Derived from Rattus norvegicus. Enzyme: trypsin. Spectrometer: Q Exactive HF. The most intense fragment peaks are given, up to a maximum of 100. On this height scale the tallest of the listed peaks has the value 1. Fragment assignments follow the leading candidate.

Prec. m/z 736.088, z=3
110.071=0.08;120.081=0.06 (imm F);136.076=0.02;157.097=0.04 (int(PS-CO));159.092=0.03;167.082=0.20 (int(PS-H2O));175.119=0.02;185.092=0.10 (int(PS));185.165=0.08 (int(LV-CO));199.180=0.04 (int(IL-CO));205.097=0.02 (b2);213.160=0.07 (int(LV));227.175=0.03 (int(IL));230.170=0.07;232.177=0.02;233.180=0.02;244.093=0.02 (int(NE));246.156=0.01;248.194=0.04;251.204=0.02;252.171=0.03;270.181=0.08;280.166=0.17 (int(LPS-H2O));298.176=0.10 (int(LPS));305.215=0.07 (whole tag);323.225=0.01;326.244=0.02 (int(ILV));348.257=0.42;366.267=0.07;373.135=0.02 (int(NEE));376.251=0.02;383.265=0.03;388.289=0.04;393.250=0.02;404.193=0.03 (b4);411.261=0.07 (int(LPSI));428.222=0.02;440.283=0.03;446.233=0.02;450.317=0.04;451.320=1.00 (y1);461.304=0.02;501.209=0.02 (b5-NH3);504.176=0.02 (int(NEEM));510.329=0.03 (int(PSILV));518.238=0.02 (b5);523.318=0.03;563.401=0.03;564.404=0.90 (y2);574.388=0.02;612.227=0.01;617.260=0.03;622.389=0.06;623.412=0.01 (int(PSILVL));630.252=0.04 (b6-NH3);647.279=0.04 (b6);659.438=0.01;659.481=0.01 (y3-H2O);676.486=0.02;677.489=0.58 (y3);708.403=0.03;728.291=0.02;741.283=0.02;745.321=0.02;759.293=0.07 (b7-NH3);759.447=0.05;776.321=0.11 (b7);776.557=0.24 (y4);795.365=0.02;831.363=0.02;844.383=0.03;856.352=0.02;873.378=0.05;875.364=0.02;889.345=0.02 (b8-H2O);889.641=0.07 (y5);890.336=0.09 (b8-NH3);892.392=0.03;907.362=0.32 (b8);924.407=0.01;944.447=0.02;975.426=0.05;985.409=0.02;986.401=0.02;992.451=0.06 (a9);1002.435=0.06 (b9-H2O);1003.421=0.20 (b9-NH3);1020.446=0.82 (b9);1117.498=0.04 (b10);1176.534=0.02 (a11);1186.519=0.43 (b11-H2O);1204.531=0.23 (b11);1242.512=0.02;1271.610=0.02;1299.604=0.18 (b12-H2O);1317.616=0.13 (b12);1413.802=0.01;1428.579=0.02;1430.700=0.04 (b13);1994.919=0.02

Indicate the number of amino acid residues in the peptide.
17 residues in total.

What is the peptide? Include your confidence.
FGAQNEEMLPSILVLLK[TMTpro]
Est. probability: 99%